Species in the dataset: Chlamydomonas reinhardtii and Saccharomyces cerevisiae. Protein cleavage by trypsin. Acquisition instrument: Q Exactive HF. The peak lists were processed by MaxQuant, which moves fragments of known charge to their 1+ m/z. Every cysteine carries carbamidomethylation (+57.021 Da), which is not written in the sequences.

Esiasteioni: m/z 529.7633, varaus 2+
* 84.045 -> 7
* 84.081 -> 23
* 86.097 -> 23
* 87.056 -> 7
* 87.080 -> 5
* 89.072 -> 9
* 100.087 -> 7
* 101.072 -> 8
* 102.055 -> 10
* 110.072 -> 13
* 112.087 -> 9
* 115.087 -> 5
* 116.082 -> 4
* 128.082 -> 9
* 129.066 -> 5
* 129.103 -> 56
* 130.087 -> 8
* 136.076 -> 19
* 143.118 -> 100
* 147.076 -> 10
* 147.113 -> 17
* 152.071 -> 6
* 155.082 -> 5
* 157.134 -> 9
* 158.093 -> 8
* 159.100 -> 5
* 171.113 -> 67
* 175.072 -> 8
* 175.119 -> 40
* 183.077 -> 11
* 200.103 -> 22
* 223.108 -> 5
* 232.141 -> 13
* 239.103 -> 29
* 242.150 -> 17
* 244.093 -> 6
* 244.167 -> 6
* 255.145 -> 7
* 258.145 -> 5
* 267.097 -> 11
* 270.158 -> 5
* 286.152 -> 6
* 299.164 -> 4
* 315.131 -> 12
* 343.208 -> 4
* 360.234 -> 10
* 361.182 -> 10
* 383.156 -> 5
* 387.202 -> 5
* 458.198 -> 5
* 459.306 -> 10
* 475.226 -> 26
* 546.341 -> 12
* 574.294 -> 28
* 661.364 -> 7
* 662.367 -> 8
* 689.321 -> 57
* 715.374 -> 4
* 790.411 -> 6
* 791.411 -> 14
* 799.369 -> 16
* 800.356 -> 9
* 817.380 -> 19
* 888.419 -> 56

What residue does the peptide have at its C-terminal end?
R (arginine).

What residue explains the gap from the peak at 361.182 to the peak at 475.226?
The spacing of 114.044 matches asparagine (N), whose residue mass is 114.043.

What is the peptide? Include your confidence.
AVAQDVNGER - very high, 99%

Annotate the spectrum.
- y1, 175.119
- y3, 361.182
- y4, 475.226
- y5, 574.294
- y6, 689.321
- y7, 817.380
- y8, 888.419
- b2, 171.113
- b3, 242.150
- y1-NH3, 158.093
- y2-H2O, 286.152
- y4-NH3, 458.198
- y7-H2O, 799.369
- y7-NH3, 800.356
- a2, 143.118
- int(AQ), 200.103
- int(QD), 244.093
- int(AQD), 315.131
- immonium E-H2O, 84.045
- immonium N, 87.056
- immonium Q, 101.072
- immonium E, 102.055
- immonium R-NH3, 112.087

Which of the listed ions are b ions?
b2 and b3.

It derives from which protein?
N-terminal acetyltransferase A complex subunit NAT1 (NAT1, P12945, Saccharomyces cerevisiae), residues 166 to 175.

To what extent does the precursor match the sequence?
With a calculated m/z of 529.7649, the error comes to -3.0 ppm.